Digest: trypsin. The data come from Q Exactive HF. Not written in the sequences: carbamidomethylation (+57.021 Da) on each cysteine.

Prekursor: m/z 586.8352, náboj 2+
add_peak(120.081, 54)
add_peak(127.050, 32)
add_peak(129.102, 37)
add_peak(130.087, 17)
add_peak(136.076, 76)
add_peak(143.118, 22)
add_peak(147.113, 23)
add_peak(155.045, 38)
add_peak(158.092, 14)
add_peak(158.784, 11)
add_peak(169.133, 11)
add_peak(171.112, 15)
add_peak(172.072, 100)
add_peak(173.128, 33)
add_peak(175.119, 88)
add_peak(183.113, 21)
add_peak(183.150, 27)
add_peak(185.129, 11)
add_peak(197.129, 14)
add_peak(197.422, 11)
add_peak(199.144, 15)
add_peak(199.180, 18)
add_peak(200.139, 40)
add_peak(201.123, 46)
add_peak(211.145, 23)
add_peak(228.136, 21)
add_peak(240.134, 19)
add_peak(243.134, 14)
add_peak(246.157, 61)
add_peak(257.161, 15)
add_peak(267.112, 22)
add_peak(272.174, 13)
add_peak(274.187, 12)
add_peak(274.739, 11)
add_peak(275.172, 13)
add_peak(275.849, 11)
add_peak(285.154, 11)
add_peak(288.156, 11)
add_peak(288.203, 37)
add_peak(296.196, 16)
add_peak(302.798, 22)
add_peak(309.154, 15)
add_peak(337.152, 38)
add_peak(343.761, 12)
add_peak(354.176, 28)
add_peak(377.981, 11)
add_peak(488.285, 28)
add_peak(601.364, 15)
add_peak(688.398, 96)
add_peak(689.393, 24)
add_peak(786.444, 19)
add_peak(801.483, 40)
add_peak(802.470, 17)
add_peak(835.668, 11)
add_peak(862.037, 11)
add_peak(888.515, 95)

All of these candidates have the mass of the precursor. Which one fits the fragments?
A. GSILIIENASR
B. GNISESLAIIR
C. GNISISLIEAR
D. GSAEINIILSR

Option C.

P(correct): 0.99
Peaks accounted for: b2-17 (155.045), y1-17 (158.092), b2 (172.072), int(IS-28) (173.128), y1 (175.119), int(IS-18) (183.113), int(NI-28) (200.139), int(IS) (201.123), int(NI) (228.136), int(IE) (243.134), y2 (246.157), a3 (257.161), b3 (285.154), int(SIS) (288.156), b4-18 (354.176), y4 (488.285), y5 (601.364), y6 (688.398), y7 (801.483), y8 (888.515)